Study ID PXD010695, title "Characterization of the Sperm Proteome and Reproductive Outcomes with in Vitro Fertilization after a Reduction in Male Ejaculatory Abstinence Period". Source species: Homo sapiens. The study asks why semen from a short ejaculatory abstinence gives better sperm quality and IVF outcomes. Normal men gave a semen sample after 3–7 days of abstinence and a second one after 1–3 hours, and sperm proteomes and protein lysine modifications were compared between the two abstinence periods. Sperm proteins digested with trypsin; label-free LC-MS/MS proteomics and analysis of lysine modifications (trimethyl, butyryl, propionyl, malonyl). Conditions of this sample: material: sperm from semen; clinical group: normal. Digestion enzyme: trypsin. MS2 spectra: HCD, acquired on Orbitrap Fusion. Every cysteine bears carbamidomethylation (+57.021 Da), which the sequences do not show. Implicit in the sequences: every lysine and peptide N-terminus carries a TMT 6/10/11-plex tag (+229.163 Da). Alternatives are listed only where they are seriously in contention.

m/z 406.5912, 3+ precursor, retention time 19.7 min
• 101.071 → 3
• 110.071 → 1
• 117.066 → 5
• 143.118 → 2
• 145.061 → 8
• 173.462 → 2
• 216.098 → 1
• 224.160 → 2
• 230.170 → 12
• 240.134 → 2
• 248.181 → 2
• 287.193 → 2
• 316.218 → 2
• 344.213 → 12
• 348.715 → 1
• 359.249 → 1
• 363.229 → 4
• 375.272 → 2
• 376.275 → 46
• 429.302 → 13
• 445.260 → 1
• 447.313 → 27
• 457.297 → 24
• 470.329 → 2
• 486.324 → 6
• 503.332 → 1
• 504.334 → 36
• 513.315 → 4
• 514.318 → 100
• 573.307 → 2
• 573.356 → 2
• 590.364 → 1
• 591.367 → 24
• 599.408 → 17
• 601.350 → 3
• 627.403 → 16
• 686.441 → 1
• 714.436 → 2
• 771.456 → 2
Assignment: GGLGLSGAK
Confidence: high, 99%
Modifications: only the fixed ones; Elemental formula: C48[13C]8H98N12[15N]2O15; Theoretical neutral mass: 1216.7545 Da; Precursor error: -2.3 ppm; Cleavages seen: 8 of 8; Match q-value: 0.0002; From protein: Cytochrome b-c1 complex subunit 2, mitochondrial (UQCRC2, P22695); Position in protein: 242-250; Organism: Homo sapiens; Measured neutral mass: 1216.752 Da; Residues the ladder does not order: none
Fragment assignments:
ion	m/z
y1	376.275
y2	447.313
y2^2	224.160
y3	504.334
y4	591.367
b1	287.193
b2	344.213
b3	457.297
b4	514.318
b5	627.403
b6	714.436
b7	771.456
y1-17	359.249
y3-18	486.324
y4-18	573.356
y5-18	686.441
a2	316.218
a3	429.302
a5	599.408
int SG-28	117.066
int SG	145.061
int SGA	216.098
intact tag	230.170